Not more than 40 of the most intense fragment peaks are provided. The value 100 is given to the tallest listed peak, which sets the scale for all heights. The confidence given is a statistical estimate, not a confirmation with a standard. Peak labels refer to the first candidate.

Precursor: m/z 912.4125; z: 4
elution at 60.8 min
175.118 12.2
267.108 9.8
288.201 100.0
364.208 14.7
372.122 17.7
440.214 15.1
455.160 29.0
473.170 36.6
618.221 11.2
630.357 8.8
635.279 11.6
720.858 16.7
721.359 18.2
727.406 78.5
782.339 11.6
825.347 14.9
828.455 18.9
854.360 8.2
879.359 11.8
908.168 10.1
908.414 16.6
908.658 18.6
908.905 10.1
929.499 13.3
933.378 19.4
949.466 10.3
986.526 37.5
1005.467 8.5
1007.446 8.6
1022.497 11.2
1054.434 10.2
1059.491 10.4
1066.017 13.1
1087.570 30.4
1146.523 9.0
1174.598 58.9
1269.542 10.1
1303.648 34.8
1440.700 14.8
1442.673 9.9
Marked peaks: 175.118 -> y(1); 288.201 -> y(2); 630.357 -> y(5); 727.406 -> y(6); 364.208 -> y(6)++; 828.455 -> y(7); 929.499 -> y(8); 986.526 -> y(9); 1087.570 -> y(10); 1174.598 -> y(11); 1303.648 -> y(12); 1440.700 -> y(13); 720.858 -> y(13)++; 1022.497 -> y(18)++; 1066.017 -> y(19)++; 372.122 -> b(3); 473.170 -> b(4); 879.359 -> b(7); 1007.446 -> b(8); 1269.542 -> b(10); 635.279 -> b(10)++; 933.378 -> b(15)++; 1054.434 -> b(17)++; 455.160 -> b(4)-H2O; 618.221 -> b(5)-H2O; 908.168 -> precursor-NH3++++; 267.108 -> internal HE; 440.214 -> internal PNID; 721.359 -> y(13)++ 13C; 908.414 -> precursor-NH3++++ 13C; 908.658 -> precursor-NH3++++ 13C2; 908.905 -> precursor-NH3++++ 13C3
Sequence: C(pyrocam)EVTYKDKFDSC(cam)SFDLEVHESTGTTPNIDIR [moderate, 70%]
Precursor neutral mass: 3645.621 Da

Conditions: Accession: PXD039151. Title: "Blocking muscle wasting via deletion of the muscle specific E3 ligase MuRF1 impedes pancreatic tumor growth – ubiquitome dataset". organism=Mus musculus. Protein cleavage by trypsin. The instrument was Orbitrap Fusion Lumos, and the fragmentation method was HCD.